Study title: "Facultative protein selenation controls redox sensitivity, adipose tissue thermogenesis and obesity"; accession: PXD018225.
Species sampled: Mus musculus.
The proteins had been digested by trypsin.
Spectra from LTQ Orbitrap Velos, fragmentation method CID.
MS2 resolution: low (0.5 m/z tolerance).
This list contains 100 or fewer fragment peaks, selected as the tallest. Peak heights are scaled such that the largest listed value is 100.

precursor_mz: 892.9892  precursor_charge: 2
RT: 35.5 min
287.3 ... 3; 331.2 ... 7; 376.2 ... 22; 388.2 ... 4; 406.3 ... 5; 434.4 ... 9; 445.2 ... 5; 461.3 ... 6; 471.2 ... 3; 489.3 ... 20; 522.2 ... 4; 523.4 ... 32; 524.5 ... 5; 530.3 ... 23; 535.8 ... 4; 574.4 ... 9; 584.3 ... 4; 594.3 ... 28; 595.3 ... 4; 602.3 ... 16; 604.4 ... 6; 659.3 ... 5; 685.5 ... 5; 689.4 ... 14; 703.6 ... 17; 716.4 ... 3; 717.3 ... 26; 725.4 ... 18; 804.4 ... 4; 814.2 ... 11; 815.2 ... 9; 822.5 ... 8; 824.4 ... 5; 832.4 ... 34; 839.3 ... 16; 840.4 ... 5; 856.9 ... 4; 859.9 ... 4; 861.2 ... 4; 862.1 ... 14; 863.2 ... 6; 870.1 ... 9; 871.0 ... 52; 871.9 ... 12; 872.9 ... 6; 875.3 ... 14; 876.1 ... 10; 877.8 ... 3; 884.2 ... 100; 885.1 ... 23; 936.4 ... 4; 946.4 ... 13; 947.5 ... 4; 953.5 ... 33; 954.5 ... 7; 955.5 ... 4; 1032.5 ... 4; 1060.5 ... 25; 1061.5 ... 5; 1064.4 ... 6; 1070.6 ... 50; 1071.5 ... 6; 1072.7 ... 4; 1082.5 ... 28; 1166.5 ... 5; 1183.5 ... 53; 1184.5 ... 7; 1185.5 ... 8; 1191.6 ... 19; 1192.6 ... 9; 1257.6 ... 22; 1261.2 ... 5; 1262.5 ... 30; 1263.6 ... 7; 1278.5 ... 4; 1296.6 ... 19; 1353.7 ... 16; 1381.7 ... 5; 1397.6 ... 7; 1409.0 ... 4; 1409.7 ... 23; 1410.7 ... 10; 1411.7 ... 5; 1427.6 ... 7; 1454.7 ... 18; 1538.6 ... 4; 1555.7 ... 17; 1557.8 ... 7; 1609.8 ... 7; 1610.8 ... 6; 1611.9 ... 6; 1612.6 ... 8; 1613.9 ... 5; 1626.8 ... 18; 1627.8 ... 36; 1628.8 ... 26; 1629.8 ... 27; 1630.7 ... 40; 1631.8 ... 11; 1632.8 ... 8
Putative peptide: [+229.1629]-TGTLTENNMAFK[+229.1629], probability 99%
Mods: a TMT 6/10/11-plex tag on the N-terminus and a TMT 6/10/11-plex tag on K12; Formula: C72[13C]8H131N17[15N]2O24S; Calculated monoisotopic mass: 1783.9544 Da; Mass error: +5.3 ppm; Backbone bonds with an ion: 11 of 11; Measured neutral mass: 1783.964 Da
Peak assignments: 884.2 [precursor-H2O^2], 1183.5 [y(8)], 832.4 [b(6)], 953.5 [y(6)], 523.4 [y(2)], 1262.5 [b(10)], 1082.5 [y(7)], 594.3 [y(3)], 1060.5 [b(8)], 1409.7 [b(11)], 376.2 [y(1)], 489.3 [b(3)], 1191.6 [b(9)], 1296.6 [y(9)], 725.4 [y(4)], 1454.7 [y(11)], 703.6 [b(5)], 602.3 [b(4)], 839.3 [y(5)], 946.4 [b(7)], 1410.7 [b(11)+i], 1192.6 [b(9)+i], 574.4 [a(4)], 822.5 [y(5)-NH3], 1184.5 [y(8)+i], 331.2 [b(1)], 954.5 [y(6)+i], 1263.6 [b(10)+i], 461.3 [a(3)], 1061.5 [b(8)+i], 840.4 [y(5)+i], 1166.5 [y(8)-NH3], 1381.7 [a(11)], 524.5 [y(2)+i], 595.3 [y(3)+i], 388.2 [b(2)], 584.3 [b(4)-H2O], 936.4 [y(6)-NH3], 1032.5 [a(8)], 947.5 [b(7)+i], 804.4 [a(6)], 471.2 [b(3)-H2O]